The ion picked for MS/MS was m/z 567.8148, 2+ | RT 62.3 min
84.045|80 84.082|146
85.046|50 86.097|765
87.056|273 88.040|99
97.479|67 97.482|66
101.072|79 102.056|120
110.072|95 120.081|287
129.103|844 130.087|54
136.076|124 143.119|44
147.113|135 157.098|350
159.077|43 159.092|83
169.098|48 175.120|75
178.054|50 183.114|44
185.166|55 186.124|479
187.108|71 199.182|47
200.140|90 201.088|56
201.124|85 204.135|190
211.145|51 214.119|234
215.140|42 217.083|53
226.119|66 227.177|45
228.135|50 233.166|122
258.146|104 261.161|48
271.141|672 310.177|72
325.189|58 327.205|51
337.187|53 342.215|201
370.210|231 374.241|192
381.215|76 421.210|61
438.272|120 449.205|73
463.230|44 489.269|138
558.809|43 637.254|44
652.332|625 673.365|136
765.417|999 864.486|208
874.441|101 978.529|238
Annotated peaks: 147.11 y1, 204.14 y2, 374.24 y4, 489.27 y5, 652.33 y6, 765.42 y7, 864.49 y8, 978.53 y9, 157.10 b2, 271.14 b3, 370.21 b4, 130.09 y1-NH3, 186.12 y2-H2O, 187.11 y2-NH3, 129.10 a2, 342.22 a4, 558.81 precursor-H2O++, 214.12 int. VN, 228.14 int. GIG, 327.21 int. NVI, 449.21 int. IYDG, 84.08 immonium K-NH3, 86.10 immonium L/I, 87.06 immonium N, 88.04 immonium D, 136.08 immonium Y
Sequences that fit:
1. GVNVIYDGIGK 99%
Modified residues: none
Theoretical neutral mass: 1133.6081 Da
Precursor mass error: +6.1 ppm
Explained intensity: 72%
Bond coverage: 8 of 10
Neutral mass: 1133.615 Da
Order not shown by the fragments: G1-V2, G8-I9

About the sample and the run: The proteins were cleaved with trypsin. Measured on Q Exactive (HCD).